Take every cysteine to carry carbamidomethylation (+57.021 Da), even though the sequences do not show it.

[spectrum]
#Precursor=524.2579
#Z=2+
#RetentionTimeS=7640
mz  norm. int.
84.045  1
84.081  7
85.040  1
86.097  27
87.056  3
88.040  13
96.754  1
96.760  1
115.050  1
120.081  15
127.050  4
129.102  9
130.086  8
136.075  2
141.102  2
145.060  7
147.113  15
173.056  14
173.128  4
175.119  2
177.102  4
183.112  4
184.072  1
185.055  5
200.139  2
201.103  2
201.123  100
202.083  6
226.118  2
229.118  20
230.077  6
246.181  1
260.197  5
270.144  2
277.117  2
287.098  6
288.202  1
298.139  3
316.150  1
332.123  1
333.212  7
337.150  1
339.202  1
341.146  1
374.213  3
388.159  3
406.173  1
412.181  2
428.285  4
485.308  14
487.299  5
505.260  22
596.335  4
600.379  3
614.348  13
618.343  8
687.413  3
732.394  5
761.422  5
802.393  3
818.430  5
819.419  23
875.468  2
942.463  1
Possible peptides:
- DGGGFEGPALK: 0.99
Mods: none
Formula: C46H70N12O16
Intensity explained: 42%
Bonds covered: 8 of 10
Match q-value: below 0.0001
Residues whose order the peaks leave open: D1-G2, P8-A9
Peak annotations: {"y1": 147.113, "y2": 260.197, "y4": 428.285, "y5": 485.308, "y6": 614.348, "y7": 761.422, "y8": 818.430, "y9": 875.468, "b2": 173.056, "b3": 230.077, "b4": 287.098, "y1-H2O": 129.102, "y1-NH3": 130.086, "y6-H2O": 596.335, "a1": 88.040, "a2": 145.060, "a3": 202.083, "int. GPA": 226.118, "int. GPAL": 339.202, "immonium E-H2O": 84.045, "immonium K-NH3": 84.081, "immonium L/I": 86.097, "immonium F": 120.081}
Probable second peptide in the scan: DLSNIGDSVK [z=2] - b2 229.118, y2 246.181, b3 316.150, y3 333.212, y5 505.260, y6 618.343, y8 819.419

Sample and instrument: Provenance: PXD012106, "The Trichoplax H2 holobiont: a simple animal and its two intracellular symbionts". Sample source (organism): Trichoplax sp. H2. The digestion used trypsin. Fragmentation was carried out by HCD, with Q Exactive as the instrument.